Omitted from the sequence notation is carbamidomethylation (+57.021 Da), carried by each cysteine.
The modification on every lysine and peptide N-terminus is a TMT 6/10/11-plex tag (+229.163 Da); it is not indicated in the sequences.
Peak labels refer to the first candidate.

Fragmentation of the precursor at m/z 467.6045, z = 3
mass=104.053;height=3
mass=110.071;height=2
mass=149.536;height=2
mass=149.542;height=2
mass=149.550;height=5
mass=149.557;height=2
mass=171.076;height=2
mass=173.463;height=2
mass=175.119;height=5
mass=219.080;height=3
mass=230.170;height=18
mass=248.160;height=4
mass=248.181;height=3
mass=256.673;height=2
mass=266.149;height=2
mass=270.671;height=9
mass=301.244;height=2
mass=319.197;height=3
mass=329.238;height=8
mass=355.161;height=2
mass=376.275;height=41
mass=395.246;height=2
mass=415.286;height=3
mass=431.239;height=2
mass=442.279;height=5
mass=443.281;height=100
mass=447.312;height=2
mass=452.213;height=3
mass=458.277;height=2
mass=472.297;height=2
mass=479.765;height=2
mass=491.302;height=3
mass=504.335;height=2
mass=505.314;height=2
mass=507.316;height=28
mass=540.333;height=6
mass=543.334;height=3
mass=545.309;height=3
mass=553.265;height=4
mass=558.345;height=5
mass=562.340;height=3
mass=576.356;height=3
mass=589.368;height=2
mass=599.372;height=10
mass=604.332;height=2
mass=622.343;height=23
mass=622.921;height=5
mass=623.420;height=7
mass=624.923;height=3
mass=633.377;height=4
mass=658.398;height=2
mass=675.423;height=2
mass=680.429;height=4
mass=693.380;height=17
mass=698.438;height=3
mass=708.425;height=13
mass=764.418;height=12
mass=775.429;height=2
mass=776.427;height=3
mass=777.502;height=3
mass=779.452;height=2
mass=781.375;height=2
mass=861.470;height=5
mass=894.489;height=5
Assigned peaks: y(1) (376.275) | y(2) (507.316) | y(3) (622.343) | y(4) (693.380) | y(5) (764.418) | y(6) (861.470) | y(6)++ (431.239) | y(7)++ (479.765) | b(1) (329.238) | b(2) (443.281) | b(3) (540.333) | b(5) (708.425) | b(7) (894.489) | y(3)-H2O (604.332) | a(1) (301.244) | a(2) (415.286) | a(5) (680.429) | internal PPA (266.149) | internal PAAD (355.161) | internal PPAAD (452.213) | imm. M (104.053) | tag ion (230.170)
Matches:
  VNPPAADMK (prob. 99%)
PTMs: only the fixed ones
Formula: C56[13C]8H107N13[15N]2O17S
Calculated mass: 1399.7899 Da
Matched intensity: 70%
Cleavages seen: 8 of 8
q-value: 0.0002
Source protein: GLIPR1-like protein 1 (GLIPR1L1, Q6UWM5)
Location: 48-56
Species: Homo sapiens
Neutral mass: 1399.792 Da
Order not shown by the fragments: none

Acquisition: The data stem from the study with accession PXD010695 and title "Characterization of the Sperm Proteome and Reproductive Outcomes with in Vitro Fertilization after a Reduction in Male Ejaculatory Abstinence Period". Organism: Homo sapiens. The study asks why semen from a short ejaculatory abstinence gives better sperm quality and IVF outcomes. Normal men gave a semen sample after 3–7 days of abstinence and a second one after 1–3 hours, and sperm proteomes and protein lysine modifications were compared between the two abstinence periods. The sample: material: sperm from semen; clinical group: normal. Proteolysis: trypsin. Spectra were acquired by HCD fragmentation; the instrument was Orbitrap Fusion.